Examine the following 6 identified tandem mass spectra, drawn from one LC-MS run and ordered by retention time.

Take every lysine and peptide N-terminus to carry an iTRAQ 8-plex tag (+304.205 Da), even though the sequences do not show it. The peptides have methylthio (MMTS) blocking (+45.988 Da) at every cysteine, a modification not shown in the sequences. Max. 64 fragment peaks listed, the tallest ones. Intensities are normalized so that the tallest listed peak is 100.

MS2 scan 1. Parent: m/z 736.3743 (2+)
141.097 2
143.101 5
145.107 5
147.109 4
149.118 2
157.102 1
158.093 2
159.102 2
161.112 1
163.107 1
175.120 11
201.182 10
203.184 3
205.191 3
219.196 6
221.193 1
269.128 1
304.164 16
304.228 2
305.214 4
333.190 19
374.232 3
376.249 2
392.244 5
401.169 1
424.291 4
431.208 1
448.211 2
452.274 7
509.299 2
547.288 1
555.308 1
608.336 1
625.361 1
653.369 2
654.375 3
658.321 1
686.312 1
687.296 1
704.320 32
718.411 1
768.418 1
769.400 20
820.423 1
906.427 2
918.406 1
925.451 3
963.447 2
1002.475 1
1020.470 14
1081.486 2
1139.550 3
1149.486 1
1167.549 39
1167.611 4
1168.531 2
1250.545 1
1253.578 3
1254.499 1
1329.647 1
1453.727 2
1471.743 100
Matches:
  FGGSGSQVDSAR - 99%
Intensity explained: 48%
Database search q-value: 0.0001
Species: Homo sapiens
Observed mass: 1470.734 Da
Peak assignments: y1-NH3 158.093; y1 175.120; intact tag 305.214; y3 333.190; a1 424.291; y4 448.211; b1 452.274; b2 509.299; y5 547.288; a4 625.361; b4 653.369; y6-NH3 658.321; y9 906.427; b7 925.451; y10 963.447; y11-H2O 1002.475; y11 1020.470; b9 1139.550; precursor 1471.743

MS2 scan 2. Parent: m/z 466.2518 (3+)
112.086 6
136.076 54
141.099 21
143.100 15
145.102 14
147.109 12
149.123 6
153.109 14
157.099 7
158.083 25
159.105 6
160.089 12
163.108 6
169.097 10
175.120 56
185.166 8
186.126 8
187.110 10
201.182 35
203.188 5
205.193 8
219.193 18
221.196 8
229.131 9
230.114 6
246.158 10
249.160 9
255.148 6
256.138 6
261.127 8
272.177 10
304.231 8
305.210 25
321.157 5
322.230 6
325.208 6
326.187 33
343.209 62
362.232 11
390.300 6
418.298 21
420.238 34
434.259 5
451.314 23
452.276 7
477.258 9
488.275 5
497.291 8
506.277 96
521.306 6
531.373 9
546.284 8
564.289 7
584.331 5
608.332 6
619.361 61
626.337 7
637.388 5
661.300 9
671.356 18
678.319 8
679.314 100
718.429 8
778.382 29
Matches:
  DGSDVIYPAR - 99%
Intensity explained: 56%
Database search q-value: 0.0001
Species: Homo sapiens
Observed mass: 1395.734 Da
Peak assignments: immonium R-NH3 112.086; immonium Y 136.076; int(PA) 169.097; y1 175.120; y2-NH3 229.131; y2 246.158; y3-NH3 326.187; y3 343.209; b1 420.238; b2 477.258; y4 506.277; b3-H2O 546.284; b3 564.289; y5 619.361; b4-H2O 661.300; b4 679.314; y6 718.429; b5 778.382

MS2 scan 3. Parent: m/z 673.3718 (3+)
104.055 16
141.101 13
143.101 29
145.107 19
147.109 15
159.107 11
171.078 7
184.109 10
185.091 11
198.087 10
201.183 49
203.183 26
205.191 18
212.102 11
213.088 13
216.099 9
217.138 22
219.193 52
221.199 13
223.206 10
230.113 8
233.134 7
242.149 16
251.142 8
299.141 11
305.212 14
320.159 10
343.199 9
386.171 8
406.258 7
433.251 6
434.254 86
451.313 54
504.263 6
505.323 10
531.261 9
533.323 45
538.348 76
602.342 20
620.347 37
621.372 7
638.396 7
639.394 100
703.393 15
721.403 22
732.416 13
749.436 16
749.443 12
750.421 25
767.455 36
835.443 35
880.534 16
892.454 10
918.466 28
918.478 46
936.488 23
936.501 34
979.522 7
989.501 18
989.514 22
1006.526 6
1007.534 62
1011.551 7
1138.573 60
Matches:
  EVSTNTAMIQTSK - 99%
Intensity explained: 63%
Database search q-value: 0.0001
Species: Homo sapiens
Observed mass: 2017.094 Da
Peak assignments: immonium M 104.055; int(TN-H2O) 198.087; int(QT-H2O) 212.102; int(TN) 216.099; int(QT) 230.113; int(IQ) 242.149; intact tag 305.212; int(IQT) 343.199; a1 406.258; b1 434.254; y1 451.313; a2 505.323; b2 533.323; y2 538.348; b3-H2O 602.342; b3 620.347; y3 639.394; b4-H2O 703.393; b4 721.403; y4-H2O 749.443; y4-NH3 750.421; y4 767.455; b5 835.443; y5 880.534; b6-H2O 918.478; b6 936.488; b7-H2O 989.514; b7 1007.534; b8 1138.573

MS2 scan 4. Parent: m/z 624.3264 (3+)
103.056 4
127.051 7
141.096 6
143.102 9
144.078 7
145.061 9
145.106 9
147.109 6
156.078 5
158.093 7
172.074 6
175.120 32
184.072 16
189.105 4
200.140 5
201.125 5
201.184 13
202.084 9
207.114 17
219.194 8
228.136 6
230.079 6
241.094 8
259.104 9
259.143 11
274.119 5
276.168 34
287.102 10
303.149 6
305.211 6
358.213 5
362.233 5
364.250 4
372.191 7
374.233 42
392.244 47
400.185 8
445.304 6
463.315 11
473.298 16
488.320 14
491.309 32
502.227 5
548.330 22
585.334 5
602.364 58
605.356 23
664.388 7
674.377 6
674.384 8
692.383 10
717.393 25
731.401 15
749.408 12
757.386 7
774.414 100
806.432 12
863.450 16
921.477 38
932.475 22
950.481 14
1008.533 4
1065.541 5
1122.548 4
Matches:
  SVGGSGGGSFGDNLVTR - 99%
Intensity explained: 78%
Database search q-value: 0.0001
Species: Homo sapiens
Observed mass: 1869.957 Da
Peak assignments: int(GS-H2O) 127.051; int(GS) 145.061; y1-NH3 158.093; y1 175.120; int(GGS-H2O) 184.072; int(NL-CO) 200.140; int(VT) 201.125; int(GGS) 202.084; int(NL) 228.136; int(DN) 230.079; int(GGSG) 259.104; y2-NH3 259.143; y2 276.168; intact tag 305.211; y3-NH3 358.213; a1 364.250; b1 392.244; int(GDNL) 400.185; a2 463.315; b2-H2O 473.298; y4 488.320; b2 491.309; b3 548.330; y5-NH3 585.334; y5 602.364; b4 605.356; a5 664.388; b5-H2O 674.377; b5 692.383; y6 717.393; b6-H2O 731.401; b6 749.408; y7-NH3 757.386; y7 774.414; b7 806.432; b8 863.450; y8 921.477; b9-H2O 932.475; b9 950.481; y10 1065.541; y11 1122.548

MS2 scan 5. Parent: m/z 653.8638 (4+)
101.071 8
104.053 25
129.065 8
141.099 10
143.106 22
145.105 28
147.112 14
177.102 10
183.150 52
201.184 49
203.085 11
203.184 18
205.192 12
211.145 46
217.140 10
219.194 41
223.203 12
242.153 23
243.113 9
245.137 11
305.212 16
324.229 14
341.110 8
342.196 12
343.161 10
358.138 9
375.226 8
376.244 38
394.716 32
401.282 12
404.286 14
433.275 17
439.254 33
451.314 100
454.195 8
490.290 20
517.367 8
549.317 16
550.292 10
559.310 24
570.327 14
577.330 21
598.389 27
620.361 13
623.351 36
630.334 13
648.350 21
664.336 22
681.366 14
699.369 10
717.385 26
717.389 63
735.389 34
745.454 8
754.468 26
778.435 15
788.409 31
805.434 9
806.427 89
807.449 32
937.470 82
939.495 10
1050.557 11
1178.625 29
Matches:
  AGGSASAMLQPLLDNQVGFK - 99%
Intensity explained: 53%
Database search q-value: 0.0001
Species: Homo sapiens
Observed mass: 2611.426 Da
Peak assignments: immonium Q 101.071; immonium M 104.053; int(AM) 203.085; int(PL) 211.145; intact tag 305.212; int(PLL) 324.229; int(LDN) 343.161; b1 376.244; b2 433.275; int(PLLD) 439.254; y1 451.314; b3 490.290; b4-H2O 559.310; b4 577.330; y2 598.389; a5 620.361; b5 648.350; b6-H2O 717.385; b6 735.389; y4 754.468; a7 778.435; b7-H2O 788.409; b7 806.427; b8 937.470; b9 1050.557; b10 1178.625

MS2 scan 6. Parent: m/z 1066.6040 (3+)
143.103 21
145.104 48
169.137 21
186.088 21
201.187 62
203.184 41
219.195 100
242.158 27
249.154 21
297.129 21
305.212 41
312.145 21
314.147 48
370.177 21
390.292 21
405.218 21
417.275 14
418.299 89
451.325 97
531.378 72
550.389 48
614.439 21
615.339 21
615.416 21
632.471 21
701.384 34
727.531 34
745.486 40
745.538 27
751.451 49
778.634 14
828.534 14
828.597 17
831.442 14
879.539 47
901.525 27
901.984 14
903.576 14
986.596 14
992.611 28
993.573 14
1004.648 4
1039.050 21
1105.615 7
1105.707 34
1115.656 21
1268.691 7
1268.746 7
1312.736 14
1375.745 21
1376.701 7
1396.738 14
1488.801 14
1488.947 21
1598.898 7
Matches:
  IITITGTQDQIQNAQYLLQNSVK - 90%
Intensity explained: 41%
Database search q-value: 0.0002
Species: Homo sapiens
Observed mass: 3196.790 Da
Peak assignments: intact tag 305.212; int(QNA) 314.147; int(QYL) 405.218; b1 418.299; y1 451.325; b2 531.378; y2 550.389; y4 751.451; b5-H2O 828.534; y5 879.539; b6 903.576; y6 992.611; b7 1004.648; y7 1105.707; b8-NH3 1115.656; y8 1268.746; b12-H2O 1598.898

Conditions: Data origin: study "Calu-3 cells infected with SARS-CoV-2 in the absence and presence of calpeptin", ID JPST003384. This one is from Homo sapiens. Experimental condition: strain: Calu-3; material: cells. Digestion: trypsin. The mass spectrometer was TripleTOF 5600.